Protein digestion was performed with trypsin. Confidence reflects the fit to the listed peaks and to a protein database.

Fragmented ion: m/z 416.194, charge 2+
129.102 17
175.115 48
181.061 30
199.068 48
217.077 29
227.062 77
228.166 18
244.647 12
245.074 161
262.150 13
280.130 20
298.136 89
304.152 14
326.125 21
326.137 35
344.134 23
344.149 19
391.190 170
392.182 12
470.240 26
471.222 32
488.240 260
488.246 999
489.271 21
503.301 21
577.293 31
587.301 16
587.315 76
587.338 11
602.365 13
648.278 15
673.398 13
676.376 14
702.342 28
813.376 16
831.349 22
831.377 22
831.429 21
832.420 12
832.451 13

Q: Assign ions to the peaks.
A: y3 +SER (391.190), y4 +P (488.246), y5 +V (587.315), y6 +D (702.342), b2 +ED (245.074), b3 +V (344.149), y4-H2O (470.240), y4-NH3 (471.222), b2-H2O (227.062), b3-H2O (326.137)

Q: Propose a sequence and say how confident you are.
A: EDVPSER [99%]

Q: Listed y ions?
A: y3, y4, y5 and y6.

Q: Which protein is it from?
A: Alpha-S1-casein (CSN1S1, P02662, Bos taurus), residues 99 to 105.

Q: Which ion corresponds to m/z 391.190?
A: That's y3 at m/z 391.190, in other words the last 3 residues (SER), charge 1+.